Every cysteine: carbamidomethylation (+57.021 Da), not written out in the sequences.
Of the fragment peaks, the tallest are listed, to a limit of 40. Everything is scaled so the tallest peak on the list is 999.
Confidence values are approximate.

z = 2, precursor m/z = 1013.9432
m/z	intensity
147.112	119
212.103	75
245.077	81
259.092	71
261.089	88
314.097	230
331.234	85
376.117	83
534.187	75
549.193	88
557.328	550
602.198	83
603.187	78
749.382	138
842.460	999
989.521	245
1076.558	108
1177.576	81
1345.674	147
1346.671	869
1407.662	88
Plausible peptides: {"DSESSNDDTSFPSTPEAIK": "90%"}
Modified residues: none | Molecular formula: C83H127N21O38 | Precursor mass error: +3.3 ppm | Cleavages seen: 7 of 18 | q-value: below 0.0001 | Observed mass: 2025.872 Da | Stretches of unproven order: D1-N6, D7-T9, P12-T14, P15-E16, A17-I18
Peak identities: 147.11 -> y(1); 331.23 -> y(3); 557.33 -> y(5); 842.46 -> y(8); 989.52 -> y(9); 1076.56 -> y(10); 1407.66 -> y(13); 314.10 -> b(3)-H2O; 602.20 -> b(6)-H2O; 603.19 -> b(6)-NH3

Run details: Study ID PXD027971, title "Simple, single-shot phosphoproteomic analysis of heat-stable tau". The study covers Macaca mulatta and Rattus norvegicus. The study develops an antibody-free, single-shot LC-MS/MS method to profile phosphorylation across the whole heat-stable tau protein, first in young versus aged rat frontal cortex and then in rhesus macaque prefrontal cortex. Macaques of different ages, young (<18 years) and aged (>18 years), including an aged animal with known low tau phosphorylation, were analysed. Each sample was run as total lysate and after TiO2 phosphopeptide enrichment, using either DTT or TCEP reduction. Digest: trypsin. The mass spectrometer was Q Exactive.